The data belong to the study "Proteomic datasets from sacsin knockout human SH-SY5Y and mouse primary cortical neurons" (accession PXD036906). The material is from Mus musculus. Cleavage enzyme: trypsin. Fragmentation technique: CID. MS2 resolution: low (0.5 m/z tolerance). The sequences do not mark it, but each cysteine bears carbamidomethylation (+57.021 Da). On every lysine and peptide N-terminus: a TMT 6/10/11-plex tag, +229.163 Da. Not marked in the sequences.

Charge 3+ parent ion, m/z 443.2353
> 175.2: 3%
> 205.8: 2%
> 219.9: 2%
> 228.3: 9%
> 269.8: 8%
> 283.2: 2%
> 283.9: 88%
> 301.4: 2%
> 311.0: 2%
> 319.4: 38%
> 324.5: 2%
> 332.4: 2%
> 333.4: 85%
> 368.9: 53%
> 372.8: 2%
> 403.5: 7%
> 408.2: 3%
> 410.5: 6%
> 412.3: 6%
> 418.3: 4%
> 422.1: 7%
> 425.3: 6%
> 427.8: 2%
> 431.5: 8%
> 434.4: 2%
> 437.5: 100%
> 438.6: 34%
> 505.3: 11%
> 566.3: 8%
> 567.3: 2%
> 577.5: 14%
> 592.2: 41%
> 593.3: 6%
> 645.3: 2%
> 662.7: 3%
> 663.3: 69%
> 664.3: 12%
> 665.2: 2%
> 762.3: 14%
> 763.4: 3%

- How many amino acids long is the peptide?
  It contains 10 residues.

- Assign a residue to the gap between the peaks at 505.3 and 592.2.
  For a gap of 86.9, the match is serine (S), with residue mass 87.0.

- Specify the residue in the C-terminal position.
  Arginine, i.e. R.

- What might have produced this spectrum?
  AHQVASSQDR, high, 99%

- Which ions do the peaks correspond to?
  175.2: y1
219.9: b2++
283.9: b3++
332.4: y6++
333.4: b4++
368.9: b5++
412.3: b6++
418.3: y3
437.5: p-H2O+++
505.3: y4
566.3: b3
567.3: b3 iso1
577.5: b9++
592.2: y5
593.3: y5 iso1
645.3: y6-H2O
663.3: y6
664.3: y6 iso1
762.3: y7
763.4: y7 iso1

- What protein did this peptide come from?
  eEF1A lysine and N-terminal methyltransferase (Mettl13, Q91YR5), residues 183 to 192.